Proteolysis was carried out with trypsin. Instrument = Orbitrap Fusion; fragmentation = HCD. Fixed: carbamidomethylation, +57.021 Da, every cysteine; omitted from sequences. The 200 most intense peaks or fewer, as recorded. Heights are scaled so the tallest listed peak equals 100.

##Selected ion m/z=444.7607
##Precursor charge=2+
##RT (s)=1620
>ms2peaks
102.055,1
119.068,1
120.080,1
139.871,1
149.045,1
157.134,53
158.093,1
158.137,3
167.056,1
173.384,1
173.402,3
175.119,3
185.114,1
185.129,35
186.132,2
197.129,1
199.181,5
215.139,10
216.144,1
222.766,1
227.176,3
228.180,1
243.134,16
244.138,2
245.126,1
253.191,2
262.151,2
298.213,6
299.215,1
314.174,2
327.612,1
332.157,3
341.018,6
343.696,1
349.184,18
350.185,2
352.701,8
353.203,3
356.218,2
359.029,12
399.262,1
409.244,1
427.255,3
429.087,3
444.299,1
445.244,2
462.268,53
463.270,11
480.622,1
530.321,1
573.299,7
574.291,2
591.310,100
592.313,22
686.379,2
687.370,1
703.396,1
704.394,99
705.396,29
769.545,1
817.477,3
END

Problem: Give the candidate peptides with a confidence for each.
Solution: ALIELSSR, probability 0.99

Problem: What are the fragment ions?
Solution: 175.119 y1, 262.151 y2, 349.184 y3, 462.268 y4, 591.310 y5, 704.394 y6, 352.701 y6²⁺, 817.477 y7, 409.244 y7²⁺, 185.129 b2, 298.213 b3, 427.255 b4, 158.093 y1-NH3, 245.126 y2-NH3, 332.157 y3-NH3, 573.299 y5-H2O, 686.379 y6-H2O, 687.370 y6-NH3, 343.696 y6-H2O²⁺, 157.134 a2, 399.262 a4, 199.181 internal-LI-CO, 215.139 internal-IE-CO, 227.176 internal-LI, 243.134 internal-IE, 356.218 internal-LIE, 102.055 imm. E, 158.137 a2 isotope, 186.132 b2 isotope, 216.144 internal-IE-CO isotope, 228.180 internal-LI isotope, 244.138 internal-IE isotope, 299.215 b3 isotope, 350.185 y3 isotope, 353.203 y6²⁺ isotope, 463.270 y4 isotope, 592.313 y5 isotope, 705.396 y6 isotope

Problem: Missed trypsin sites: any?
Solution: Zero missed sites.